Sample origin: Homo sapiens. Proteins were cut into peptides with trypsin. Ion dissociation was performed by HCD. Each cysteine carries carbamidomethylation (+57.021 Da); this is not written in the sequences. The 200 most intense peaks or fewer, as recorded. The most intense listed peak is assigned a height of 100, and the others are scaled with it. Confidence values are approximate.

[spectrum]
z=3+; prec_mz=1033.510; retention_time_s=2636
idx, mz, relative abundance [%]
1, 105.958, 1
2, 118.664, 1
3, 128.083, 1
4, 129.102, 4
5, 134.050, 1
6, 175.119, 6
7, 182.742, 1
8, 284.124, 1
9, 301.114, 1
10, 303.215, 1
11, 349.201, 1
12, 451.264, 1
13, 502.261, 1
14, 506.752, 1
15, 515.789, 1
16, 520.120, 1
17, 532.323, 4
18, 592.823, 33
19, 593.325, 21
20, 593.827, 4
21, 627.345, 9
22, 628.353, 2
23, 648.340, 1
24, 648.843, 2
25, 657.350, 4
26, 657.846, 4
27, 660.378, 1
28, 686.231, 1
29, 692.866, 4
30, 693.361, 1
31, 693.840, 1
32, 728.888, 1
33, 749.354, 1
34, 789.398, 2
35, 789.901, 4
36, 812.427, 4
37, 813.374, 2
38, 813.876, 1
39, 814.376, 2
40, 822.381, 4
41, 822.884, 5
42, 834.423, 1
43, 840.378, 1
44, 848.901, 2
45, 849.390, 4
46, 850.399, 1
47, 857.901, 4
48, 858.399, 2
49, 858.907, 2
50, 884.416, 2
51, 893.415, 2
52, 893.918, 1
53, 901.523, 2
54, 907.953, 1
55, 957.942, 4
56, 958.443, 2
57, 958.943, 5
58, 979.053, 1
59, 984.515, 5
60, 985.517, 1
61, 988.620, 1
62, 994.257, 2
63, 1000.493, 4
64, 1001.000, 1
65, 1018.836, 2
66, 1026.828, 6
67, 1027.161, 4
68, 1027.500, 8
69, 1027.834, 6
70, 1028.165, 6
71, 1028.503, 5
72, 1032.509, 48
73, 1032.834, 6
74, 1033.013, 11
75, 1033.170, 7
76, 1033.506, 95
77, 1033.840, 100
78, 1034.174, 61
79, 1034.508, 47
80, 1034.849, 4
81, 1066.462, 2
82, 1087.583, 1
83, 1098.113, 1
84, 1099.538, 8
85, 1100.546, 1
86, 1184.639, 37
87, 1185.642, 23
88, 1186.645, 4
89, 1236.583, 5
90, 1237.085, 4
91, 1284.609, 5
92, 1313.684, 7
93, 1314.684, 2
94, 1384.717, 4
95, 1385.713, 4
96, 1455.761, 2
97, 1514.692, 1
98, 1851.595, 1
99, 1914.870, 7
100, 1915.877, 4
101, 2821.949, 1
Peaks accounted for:
y1: 175.119
int. EPG: 284.124
int. DGQ: 301.114
y2: 303.215
y7^2: 451.264
y8^2: 515.789
y4: 532.323
y10^2: 592.823
y10^2+i: 593.325
y10^2+2i: 593.827
b5: 627.345
b5+i: 628.353
y11-18^2: 648.340
y11-17^2: 648.843
y11^2: 657.350
y11^2+i: 657.846
y5: 660.378
y12^2: 692.866
b14-17^2: 749.354
b7: 812.427
b15-18^2: 813.374
b15-18^2+i: 813.876
b15-18^2+2i: 814.376
b15^2: 822.381
b15^2+i: 822.884
b16-18^2: 848.901
b16-17^2: 849.390
b16^2: 857.901
b16^2+i: 858.399
b16^2+2i: 858.907
b17-18^2: 884.416
b17^2: 893.415
b17^2+i: 893.918
y7: 901.523
y16^2: 907.953
b18^2: 957.942
b18^2+i: 958.443
b18^2+2i: 958.943
b9: 984.515
b9+i: 985.517
y18^2: 1000.493
y18^2+i: 1001.000
parent-18^3: 1027.500
parent-18^3+i: 1027.834
parent-18^3+2i: 1028.165
parent-18^3+3i: 1028.503
parent^3: 1033.506
parent^3+i: 1033.840
parent^3+2i: 1034.174
parent^3+3i: 1034.508
y9: 1087.583
b10: 1099.538
b10+i: 1100.546
y10: 1184.639
y10+i: 1185.642
y10+2i: 1186.645
y23^2: 1236.583
y23^2+i: 1237.085
b12: 1284.609
y11: 1313.684
y11+i: 1314.684
y12: 1384.717
y12+i: 1385.713
y13: 1455.761
b14: 1514.692
b18: 1914.870
b18+i: 1915.877
Match: IRLEDGQTADGQTEEAAEPGEQLQTQKR
Conf.: 99%
Modifications: none
Matched intensity: 83%
Organism: Homo sapiens
Observed mass: 3097.508 Da